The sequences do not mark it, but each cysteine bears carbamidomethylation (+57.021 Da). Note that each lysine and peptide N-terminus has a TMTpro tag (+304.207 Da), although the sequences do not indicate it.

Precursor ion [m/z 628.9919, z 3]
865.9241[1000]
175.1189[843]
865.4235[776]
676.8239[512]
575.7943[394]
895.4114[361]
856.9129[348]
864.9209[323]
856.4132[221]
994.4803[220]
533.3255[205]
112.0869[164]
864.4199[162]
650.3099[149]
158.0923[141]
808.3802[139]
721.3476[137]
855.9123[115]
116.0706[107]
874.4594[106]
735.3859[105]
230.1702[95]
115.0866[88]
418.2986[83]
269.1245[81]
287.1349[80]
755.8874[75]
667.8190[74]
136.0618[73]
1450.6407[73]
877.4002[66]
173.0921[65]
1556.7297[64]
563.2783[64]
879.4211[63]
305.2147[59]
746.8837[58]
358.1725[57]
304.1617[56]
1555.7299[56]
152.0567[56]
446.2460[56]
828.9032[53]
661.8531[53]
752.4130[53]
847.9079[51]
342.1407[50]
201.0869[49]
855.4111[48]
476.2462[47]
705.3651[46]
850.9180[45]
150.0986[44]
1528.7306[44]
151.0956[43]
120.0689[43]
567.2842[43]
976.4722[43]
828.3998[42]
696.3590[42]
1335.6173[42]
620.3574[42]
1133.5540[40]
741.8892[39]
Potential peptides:
#1 LDSDRVSSASSTAER 0.99
PTMs: only the fixed ones; Elemental formula: C69[13C]7H130N22[15N]2O31; Error: +1.6 ppm; Matched intensity: 53%; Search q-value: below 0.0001; Source protein: Afadin (AFDN, P55196); Neutral mass: 1883.954 Da
What each peak is: R-17 immonium 112.09 | y(1)-17 158.09 | internal-TA 173.09 | y(1) 175.12 | internal-AE 201.09 | y(2)-17 287.13 | y(2) 304.16 | tag ion 305.21 | y(3)-17 358.17 | b(1) 418.30 | b(5)^2 446.25 | y(4) 476.25 | b(2) 533.33 | y(5) 563.28 | y(11)-17^2 567.28 | y(11)^2 575.79 | b(3) 620.36 | y(6) 650.31 | b(10)^2 661.85 | y(13)-18^2 667.82 | y(13)^2 676.82 | b(11)-18^2 696.36 | b(11)^2 705.37 | y(7) 721.35 | b(4) 735.39 | b(12)-18^2 746.88 | b(12)^2 755.89 | y(8) 808.38 | b(5)-17 874.46 | y(9)-18 877.40 | y(9) 895.41 | y(10)-18 976.47 | y(10) 994.48 | y(11)-17 1133.55 | y(13)-17 1335.62 | y(14)-17 1450.64

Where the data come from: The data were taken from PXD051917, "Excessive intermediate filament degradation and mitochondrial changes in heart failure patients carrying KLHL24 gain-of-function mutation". The sample was sourced from Homo sapiens. Protease used: trypsin. Acquisition details: instrument Orbitrap Exploris 480, fragmentation HCD.